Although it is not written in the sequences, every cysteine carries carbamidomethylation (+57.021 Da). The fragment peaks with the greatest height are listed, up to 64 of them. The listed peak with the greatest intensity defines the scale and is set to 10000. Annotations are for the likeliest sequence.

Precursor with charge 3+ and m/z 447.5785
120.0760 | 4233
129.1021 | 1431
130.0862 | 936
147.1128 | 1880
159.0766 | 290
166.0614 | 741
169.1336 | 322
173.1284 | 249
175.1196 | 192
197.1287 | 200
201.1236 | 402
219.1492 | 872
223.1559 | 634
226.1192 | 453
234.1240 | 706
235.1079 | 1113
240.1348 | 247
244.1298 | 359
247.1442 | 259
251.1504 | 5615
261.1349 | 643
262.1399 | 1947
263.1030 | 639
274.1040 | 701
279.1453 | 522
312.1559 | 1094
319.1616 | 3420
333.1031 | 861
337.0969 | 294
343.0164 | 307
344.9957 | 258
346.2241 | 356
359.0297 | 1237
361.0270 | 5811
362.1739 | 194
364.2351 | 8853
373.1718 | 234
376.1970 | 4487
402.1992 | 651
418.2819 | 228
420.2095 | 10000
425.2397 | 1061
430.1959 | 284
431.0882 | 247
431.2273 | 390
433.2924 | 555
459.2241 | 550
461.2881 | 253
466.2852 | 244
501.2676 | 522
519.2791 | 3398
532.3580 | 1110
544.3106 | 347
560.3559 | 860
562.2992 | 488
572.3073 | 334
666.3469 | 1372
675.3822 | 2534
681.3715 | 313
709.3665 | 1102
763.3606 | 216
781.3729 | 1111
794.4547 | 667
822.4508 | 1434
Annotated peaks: y1 at 147.1128, y2 at 262.1399, y3 at 319.1616, y4 at 420.2095, y5 at 519.2791, y6 at 666.3469, y7 at 781.3729, b2 at 251.1504, b3 at 364.2351, b4 at 461.2881, b5 at 560.3559, b6 at 675.3822, b7 at 822.4508, y1-H2O at 129.1021, y1-NH3 at 130.0862, y2-H2O at 244.1298, y4-H2O at 402.1992, y5-H2O at 501.2676, y7-H2O at 763.3606, b3-H2O at 346.2241, a2 at 223.1559, a4 at 433.2924, a5 at 532.3580, a7 at 794.4547, internal TG at 159.0766, internal PV-CO at 169.1336, internal VT-CO at 173.1284, internal PV at 197.1287, internal VT at 201.1236, internal FV-CO at 219.1492, internal DF-CO at 235.1079, internal FV at 247.1442, internal DF at 263.1030, internal TGD at 274.1040, internal PVD at 312.1559, internal VDF at 362.1739, internal VTGD at 373.1718, internal LPVD at 425.2397, internal PVDF at 459.2241
Peptide matches:
- IHLPVDFVTGDK, probability 0.99
Calculated mass: 1339.7136 Da
Cleavages seen: 10 of 11
Observed mass: 1339.714 Da

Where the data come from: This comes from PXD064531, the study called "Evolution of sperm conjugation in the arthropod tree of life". The sample: organism: Cuerna striata; material: spermatostyles (pooled from several males); extract: SDS-PAGE gel slice, in-gel tryptic digest; fraction: gel slice 4. Enzymatic digestion was performed using trypsin. Instrument: Orbitrap Fusion Lumos.